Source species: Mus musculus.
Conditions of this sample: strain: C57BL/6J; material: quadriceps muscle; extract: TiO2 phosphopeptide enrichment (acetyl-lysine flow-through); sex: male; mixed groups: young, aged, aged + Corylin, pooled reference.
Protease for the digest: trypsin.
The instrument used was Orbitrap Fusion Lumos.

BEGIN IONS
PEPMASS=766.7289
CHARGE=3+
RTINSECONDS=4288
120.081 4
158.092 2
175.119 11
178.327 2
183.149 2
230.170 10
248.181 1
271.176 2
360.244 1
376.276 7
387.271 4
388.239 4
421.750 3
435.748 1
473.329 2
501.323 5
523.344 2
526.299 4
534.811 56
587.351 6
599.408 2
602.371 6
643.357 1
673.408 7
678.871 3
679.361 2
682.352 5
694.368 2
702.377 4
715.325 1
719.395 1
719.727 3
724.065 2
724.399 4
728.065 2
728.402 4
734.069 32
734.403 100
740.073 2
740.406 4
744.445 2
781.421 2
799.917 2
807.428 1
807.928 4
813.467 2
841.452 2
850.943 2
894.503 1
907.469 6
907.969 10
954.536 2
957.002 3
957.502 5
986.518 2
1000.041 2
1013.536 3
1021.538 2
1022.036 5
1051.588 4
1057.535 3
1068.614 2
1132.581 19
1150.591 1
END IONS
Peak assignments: 175.119 is y1; 387.271 is y3; 587.351 is y5; 702.377 is y6; 1068.614 is y9; 534.811 is y9^2; 694.368 is y12^2; 388.239 is b2; 501.323 is b3; 602.371 is b4; 673.408 is b5; 744.445 is b6; 158.092 is y1-NH3; 271.176 is y2-NH3; 841.452 is y7-NH3; 954.536 is y8-NH3; 1051.588 is y9-NH3; 526.299 is y9-NH3^2; 799.917 is y15-H3PO4^2; 957.502 is y18-H3PO4^2; 813.467 is b7-H3PO4; 1132.581 is b10-H3PO4; 807.428 is b14-H3PO4^2; 907.469 is b16-H3PO4^2; 957.002 is b17-H3PO4^2; 1013.536 is b18-H3PO4^2; 360.244 is a2; 473.329 is a3; 734.069 is precursor-H3PO4^3; 682.352 is int(PLRDAE); 120.081 is imm F; 230.170 is tag ion; 907.969 is b16-H3PO4^2 iso1
Ranked matches:
1) [+229.1629]-GTITAAS[+79.9663]GFDPLRDAEVLR | firm
Modifications: a TMT 6/10/11-plex tag on the N-terminus and phosphorylation on S7
Elemental formula: C94[13C]4H162N26[15N]O34P
Calculated monoisotopic mass: 2297.1620 Da
Precursor error: +1.3 ppm
Intensity explained: 57%
Backbone bonds with an ion: 11 of 18
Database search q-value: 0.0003
Protein match: Annexin A11 (Anxa11, P97384)
Taxon: Mus musculus